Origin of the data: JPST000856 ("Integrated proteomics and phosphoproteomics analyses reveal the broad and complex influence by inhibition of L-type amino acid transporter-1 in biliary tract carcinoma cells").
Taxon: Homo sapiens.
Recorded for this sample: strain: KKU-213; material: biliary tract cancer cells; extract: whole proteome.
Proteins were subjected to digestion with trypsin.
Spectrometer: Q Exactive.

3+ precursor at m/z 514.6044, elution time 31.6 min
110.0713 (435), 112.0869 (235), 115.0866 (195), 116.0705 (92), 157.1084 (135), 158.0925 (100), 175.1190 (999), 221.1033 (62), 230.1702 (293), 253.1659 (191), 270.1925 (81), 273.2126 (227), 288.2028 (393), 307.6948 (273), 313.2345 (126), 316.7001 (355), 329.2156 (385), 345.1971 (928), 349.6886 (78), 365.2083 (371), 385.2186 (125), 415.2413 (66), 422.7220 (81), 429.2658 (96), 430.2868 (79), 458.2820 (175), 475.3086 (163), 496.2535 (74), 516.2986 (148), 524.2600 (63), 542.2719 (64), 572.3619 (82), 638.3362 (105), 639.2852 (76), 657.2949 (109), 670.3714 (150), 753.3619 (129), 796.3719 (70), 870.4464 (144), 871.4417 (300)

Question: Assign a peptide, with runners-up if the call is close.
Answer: (tmt)-DLRN(deam)DEHTRR
Confidence: near certain

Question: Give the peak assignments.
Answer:
y1 175.1190
y5++ 349.6886
b1 345.1971
b2 458.2820
b3++ 307.6948
b4++ 365.2083
b5++ 422.7220
y1-H2O 157.1084
y1-NH3 158.0925
y3-NH3 415.2413
y6-NH3 796.3719
a2 430.2868
int. LR 270.1925
int. LRN(deam) 385.2186
int. EHTR 524.2600
immonium H 110.0713
immonium R-NH3 112.0869
tag ion 230.1702

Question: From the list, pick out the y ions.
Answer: y1 and y5.

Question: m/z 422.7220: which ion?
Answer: Ion: b5++. m/z: 422.7220. Corresponds to the first 5 residues (DLRND), charge 2+.

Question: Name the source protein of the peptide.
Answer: Transforming protein RhoA (RHOA, P61586), residues 120 to 129.

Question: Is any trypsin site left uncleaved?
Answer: Yes: after R3 and R9 (2 in all).